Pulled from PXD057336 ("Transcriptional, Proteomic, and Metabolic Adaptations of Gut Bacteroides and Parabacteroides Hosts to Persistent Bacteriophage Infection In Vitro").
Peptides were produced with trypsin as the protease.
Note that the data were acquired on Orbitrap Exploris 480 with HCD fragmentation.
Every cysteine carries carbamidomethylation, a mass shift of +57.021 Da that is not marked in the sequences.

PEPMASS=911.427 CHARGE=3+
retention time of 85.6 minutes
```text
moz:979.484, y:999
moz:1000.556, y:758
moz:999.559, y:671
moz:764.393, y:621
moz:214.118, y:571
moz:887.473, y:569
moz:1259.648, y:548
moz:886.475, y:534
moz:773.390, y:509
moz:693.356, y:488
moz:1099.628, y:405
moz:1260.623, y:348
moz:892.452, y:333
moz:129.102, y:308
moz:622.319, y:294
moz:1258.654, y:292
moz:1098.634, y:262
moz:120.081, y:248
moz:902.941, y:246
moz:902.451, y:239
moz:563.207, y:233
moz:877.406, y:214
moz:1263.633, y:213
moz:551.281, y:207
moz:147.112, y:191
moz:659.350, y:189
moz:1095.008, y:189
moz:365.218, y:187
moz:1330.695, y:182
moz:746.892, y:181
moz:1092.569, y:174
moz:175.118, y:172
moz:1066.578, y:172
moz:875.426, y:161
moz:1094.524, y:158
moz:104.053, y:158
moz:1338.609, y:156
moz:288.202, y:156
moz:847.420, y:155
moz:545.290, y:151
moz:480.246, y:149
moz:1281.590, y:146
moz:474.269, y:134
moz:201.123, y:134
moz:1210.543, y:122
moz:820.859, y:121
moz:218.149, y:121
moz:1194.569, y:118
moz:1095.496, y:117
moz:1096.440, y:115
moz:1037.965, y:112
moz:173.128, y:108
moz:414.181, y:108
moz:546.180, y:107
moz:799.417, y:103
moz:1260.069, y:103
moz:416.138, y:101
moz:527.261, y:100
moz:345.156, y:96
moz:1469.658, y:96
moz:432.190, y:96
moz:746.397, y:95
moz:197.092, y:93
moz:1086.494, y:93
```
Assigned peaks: y1 147.112, y2 218.149, y3 365.218, y4 480.246, y5 551.281, y6 622.319, y7 693.356, y8 764.393, y9 892.452, y10 979.484, y11 1092.569, y13 1263.633, y21++ 1037.965, y24++ 1194.569, b2 214.118, b3 345.156, b4 432.190, b11 1210.543, b12 1281.590, b13 1338.609, b14 1469.658, b16++ 820.859, b17++ 877.406, y1-H2O 129.102, y2-NH3 201.123, y9-NH3 875.426, b2-NH3 197.092, b4-H2O 414.181, b5-H2O 527.261, imm(M) 104.053, imm(F) 120.081
Candidate: VNMSILGNHDEAGMGNLSQAAAADFAK (confidence 0.99)
PTMs: none
Chemical formula: C114H182N34O40S2
Matched intensity: 46%
Bonds covered: 19 of 26
Stretches of unproven order: V1-N2, G7-E11, G15-N16
Looks chimeric with: FDDNACVLLNNAGEIR (2+, m/z 910.92): y1 175.118, y2 288.202, y4 474.269, b5 563.207, y6 659.350, y7 773.390, y8 886.475, y9 999.559, y11 1258.654